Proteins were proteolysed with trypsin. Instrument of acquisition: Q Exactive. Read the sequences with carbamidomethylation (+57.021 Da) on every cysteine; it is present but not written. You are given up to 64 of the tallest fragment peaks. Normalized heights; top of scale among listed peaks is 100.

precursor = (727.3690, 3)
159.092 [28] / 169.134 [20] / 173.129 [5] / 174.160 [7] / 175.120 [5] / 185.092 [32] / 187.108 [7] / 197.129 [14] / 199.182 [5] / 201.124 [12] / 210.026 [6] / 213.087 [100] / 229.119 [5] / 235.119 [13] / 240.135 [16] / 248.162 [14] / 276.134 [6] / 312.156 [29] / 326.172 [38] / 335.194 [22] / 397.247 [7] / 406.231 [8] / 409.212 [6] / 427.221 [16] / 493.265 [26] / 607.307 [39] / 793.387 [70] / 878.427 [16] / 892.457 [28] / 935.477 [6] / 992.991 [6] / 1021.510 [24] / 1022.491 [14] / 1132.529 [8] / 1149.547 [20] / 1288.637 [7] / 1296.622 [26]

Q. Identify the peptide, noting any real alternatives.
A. VPDLTTEKFQEVWNSASTK
Posterior probability: 0.99

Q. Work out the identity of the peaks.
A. 213.087 [PD internal], 793.387 [y7+], 607.307 [y6+], 326.172 [PDL internal], 185.092 [PD-CO internal], 312.156 [b3+], 159.092 [y3-H2O++], 892.457 [y8+], 493.265 [y5+], 1296.622 [y11+], 1021.510 [y9+], 335.194 [y3+], 1149.547 [y10+], 169.134 [a2+], 427.221 [PDLT internal], 878.427 [y15++], 197.129 [b2+], 248.162 [y2+], 201.124 [DL-CO internal], 406.231 [y4+], 1132.529 [y10-NH3+], 1288.637 [b11+], 276.134 [FQ internal], 229.119 [DL internal]

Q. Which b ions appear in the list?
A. b2, b3 and b11.

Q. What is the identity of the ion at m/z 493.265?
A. Ion y5+ is the peak at m/z 493.265: the last 5 residues (SASTK), charge 1+.

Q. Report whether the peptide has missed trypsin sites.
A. 1 left uncut: after K8.